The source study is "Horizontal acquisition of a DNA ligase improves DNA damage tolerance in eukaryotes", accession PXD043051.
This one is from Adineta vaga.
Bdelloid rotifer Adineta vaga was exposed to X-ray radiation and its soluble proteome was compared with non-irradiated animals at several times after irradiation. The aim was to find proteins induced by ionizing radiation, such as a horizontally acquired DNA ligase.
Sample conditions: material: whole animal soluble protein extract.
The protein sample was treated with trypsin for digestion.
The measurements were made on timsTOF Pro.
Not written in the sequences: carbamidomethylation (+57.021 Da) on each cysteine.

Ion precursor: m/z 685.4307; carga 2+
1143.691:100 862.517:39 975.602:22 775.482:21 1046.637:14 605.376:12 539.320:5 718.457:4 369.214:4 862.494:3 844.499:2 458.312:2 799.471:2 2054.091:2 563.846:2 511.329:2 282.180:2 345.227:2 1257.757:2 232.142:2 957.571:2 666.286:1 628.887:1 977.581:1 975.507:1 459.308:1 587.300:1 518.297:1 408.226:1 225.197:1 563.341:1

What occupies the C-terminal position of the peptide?
Arginine (R)

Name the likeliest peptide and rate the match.
IIPALSGLFILGR
Certainty: 99%

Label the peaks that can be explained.
232.142 [y2] | 282.180 [int. IPA] | 345.227 [y3] | 369.214 [int. PALS] | 458.312 [y4] | 539.320 [int. PALSGL] | 563.341 [y11-H2O^2] | 563.846 [y11-NH3^2] | 605.376 [y5] | 628.887 [y12^2] | 718.457 [y6] | 775.482 [y7] | 844.499 [y8-H2O] | 862.517 [y8] | 957.571 [y9-H2O] | 975.602 [y9] | 1046.637 [y10] | 1143.691 [y11]

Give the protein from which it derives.
EGF-like domain-containing protein (XAT740_LOCUS23721, A0A814WFU7, Adineta ricciae), residues 563 to 575 (other genes whose proteins hold it: 9).

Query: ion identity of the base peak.
At m/z 1143.691 the ion is y11, which denotes the last 11 residues (PALSGLFILGR), charge 1+.

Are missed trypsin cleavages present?
There are none.

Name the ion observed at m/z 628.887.
Peak m/z 628.887 -> y12^2: the last 12 residues (IPALSGLFILGR), charge 2+.